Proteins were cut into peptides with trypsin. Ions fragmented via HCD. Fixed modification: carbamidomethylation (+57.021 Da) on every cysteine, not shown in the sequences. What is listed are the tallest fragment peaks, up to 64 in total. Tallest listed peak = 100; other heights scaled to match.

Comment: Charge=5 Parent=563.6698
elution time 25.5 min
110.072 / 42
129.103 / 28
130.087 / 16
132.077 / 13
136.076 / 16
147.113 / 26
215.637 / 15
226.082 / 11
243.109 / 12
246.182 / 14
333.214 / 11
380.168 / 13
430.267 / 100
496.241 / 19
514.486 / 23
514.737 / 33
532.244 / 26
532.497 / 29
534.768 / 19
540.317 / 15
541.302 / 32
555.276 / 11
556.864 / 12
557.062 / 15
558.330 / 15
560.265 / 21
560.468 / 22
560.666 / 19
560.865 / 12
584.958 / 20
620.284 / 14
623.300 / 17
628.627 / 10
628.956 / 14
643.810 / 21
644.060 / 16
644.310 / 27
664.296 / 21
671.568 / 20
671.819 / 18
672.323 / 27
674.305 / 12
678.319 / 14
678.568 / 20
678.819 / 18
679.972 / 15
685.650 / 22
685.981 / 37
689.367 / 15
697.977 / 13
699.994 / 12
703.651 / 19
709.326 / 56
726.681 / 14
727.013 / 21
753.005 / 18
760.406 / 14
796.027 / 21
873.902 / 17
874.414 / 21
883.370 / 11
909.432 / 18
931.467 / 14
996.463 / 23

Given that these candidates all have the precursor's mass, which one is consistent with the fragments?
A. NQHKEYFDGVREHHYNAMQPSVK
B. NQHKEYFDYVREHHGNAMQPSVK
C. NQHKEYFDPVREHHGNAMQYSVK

Choice B, NQHKEYFDYVREHHGNAMQPSVK.

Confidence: very strong
Interpreted peaks: y1 = 147.113, y2 = 246.182, y3 = 333.214, y4 = 430.267, y4++ = 215.637, y5 = 558.330, y6 = 689.367, y7 = 760.406, y9 = 931.467, y10++ = 534.768, y15+++ = 584.958, y16+++ = 623.300, y17+++ = 672.323, y18+++ = 726.681, b2 = 243.109, b3 = 380.168, b13++ = 873.902, b14+++ = 628.627, b16+++ = 685.650, b17+++ = 709.326, b18+++ = 753.005, y1-H2O = 129.103, y1-NH3 = 130.087, y5-H2O = 540.317, y5-NH3 = 541.302, b2-NH3 = 226.082, b5-NH3 = 620.284, parent-NH3^5 = 560.265, imm H = 110.072, imm Y = 136.076, parent-NH3^5 13C = 560.468, parent-NH3^5 13C2 = 560.666, parent-NH3^5 13C3 = 560.865, b14+++ 13C = 628.956, b16+++ 13C = 685.981, y18+++ 13C = 727.013